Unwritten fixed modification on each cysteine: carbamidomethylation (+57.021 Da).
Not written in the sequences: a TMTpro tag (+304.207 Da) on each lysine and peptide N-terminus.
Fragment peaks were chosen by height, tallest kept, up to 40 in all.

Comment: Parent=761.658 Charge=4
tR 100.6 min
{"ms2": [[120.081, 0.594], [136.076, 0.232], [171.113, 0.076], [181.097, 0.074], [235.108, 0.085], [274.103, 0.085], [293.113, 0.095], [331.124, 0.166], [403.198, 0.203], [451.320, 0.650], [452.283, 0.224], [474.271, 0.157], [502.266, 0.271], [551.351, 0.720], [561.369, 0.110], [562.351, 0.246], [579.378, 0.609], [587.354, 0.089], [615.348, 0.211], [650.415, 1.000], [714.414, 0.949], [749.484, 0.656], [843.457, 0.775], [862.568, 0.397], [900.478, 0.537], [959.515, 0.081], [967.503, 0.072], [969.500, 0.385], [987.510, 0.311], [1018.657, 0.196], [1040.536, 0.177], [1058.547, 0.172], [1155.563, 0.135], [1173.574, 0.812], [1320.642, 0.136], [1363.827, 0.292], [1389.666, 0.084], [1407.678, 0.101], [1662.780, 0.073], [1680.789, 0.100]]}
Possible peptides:
1. FVYEGSADFSCLPTFGVIVAQK, probability 99%
Mods: only the fixed ones
Elemental formula: C129[13C]14H217N27[15N]4O39S
Calculated monoisotopic mass: 3042.6022 Da
Explained intensity: 97%
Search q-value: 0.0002
Source protein: Peroxisomal multifunctional enzyme type 2 (Hsd17b4, P97852)
Location: 362-383
Organism: Rattus norvegicus
Neutral mass: 3042.603 Da
Order not fixed by the main ion series: C11-L12, P13-F15, G16-V17
Fragment matches:
* 120.081 = Imm-F
* 136.076 = Imm-Y
* 171.113 = int VA
* 235.108 = int FS
* 274.103 = int EGS
* 293.113 = int YE
* 331.124 = int GSAD
* 403.198 = int PTFG
* 451.320 = y1
* 452.283 = b1
* 502.266 = int PTFGV
* 551.351 = b2
* 561.369 = y2-18
* 562.351 = y2-17
* 579.378 = y2
* 615.348 = int PTFGVI
* 650.415 = y3
* 714.414 = b3
* 749.484 = y4
* 843.457 = b4
* 862.568 = y5
* 900.478 = b5
* 959.515 = a6
* 969.500 = b6-18
* 987.510 = b6
* 1018.657 = y7
* 1040.536 = b7-18
* 1058.547 = b7
* 1155.563 = b8-18
* 1173.574 = b8
* 1320.642 = b9
* 1363.827 = y10
* 1389.666 = b10-18
* 1407.678 = b10
* 1662.780 = b12-18
* 1680.789 = b12

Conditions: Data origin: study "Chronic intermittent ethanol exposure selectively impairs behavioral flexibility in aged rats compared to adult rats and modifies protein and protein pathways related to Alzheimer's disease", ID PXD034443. organism=Rattus norvegicus. Recorded for this sample: material: hippocampus; time: aged (70 weeks old at start); tmt mix: ethanol gavage and water gavage rats; fraction: 14. Digestion protease: trypsin. The peptides were measured on Q Exactive HF.